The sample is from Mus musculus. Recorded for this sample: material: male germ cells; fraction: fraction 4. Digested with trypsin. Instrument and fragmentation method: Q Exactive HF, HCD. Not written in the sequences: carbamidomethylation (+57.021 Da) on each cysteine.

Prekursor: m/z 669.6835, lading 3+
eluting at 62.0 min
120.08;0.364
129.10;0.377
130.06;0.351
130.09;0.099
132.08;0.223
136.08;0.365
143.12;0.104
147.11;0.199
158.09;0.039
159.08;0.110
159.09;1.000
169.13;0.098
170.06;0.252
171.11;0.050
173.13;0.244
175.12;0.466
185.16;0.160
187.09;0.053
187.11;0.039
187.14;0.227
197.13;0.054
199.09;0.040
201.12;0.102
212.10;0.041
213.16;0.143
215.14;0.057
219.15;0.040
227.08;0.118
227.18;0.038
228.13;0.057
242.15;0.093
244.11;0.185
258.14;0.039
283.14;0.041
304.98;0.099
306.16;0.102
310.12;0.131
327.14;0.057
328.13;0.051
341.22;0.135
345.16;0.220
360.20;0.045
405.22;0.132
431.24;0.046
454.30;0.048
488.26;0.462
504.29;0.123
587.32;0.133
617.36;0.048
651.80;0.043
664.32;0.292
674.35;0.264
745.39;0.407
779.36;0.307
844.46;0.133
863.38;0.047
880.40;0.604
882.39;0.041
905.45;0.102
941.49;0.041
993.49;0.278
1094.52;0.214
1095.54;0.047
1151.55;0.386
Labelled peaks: 175.12 [y(1)] | 488.26 [y(5)] | 745.39 [y(8)] | 136.08 [immonium Y] | 674.35 [y(7)] | 185.16 [a(2)] | 213.16 [b(2)] | 341.22 [b(3)] | 844.46 [y(9)] | 587.32 [y(6)] | 242.15 [int AVA] | 228.13 [int VGA] | 454.30 [b(4)] | 617.36 [b(5)] | 431.24 [y(4)] | 360.20 [y(3)] | 158.09 [y(1)-NH3] | 258.14 [int VAS]
Sequence: VLQLYSETGTAVASVGAGQR
Probability: 99%
Modifications: none | Elemental formula: C86H143N25O30 | Monoisotopic mass: 2006.0433 Da | Precursor mass error: -7.3 ppm | Cleavages seen: 12 of 19 | Protein match: Alanine--tRNA ligase, mitochondrial (Aars2, Q14CH7) | Precursor neutral mass: 2006.029 Da | Order not shown by the fragments: V1-L2, S6-A11, G18-Q19